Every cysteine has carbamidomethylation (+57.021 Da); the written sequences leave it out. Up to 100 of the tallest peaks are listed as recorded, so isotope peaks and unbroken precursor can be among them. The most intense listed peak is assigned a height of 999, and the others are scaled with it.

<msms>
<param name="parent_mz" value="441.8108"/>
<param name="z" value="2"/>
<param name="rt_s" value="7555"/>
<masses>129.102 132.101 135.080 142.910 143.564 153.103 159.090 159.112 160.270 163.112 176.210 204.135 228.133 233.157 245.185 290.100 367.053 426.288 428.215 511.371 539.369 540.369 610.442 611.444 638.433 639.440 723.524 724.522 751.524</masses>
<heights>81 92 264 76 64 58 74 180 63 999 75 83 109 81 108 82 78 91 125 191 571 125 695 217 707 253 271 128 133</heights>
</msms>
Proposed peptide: RVLGLVLL
Est. probability: 98%
Not ruled out: nothing close
Mods: none; Theoretical neutral mass: 881.6062 Da; Precursor mass error: +0.9 ppm; Intensity explained: 59%; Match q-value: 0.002
Assignments: b6 at 638.43; a6 at 610.44; b5 at 539.37; a7 at 723.52; b6 iso1 at 639.44; a6 iso1 at 611.44; a5 at 511.37; b7 at 751.52; a7 iso1 at 724.52; b5 iso1 at 540.37; y2 at 245.19; y1 at 132.10; b4 at 426.29

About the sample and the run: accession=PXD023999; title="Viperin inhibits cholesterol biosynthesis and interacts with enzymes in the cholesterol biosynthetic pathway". Origin (species): Homo sapiens. Recorded for this sample: strain: HEK293T; material: cells; genotype: 3x-FLAG empty vector; treatment: anti-FLAG pull-down; extract: anti-FLAG immunoprecipitation. For digestion, trypsin was used. Setup: Orbitrap Fusion, HCD.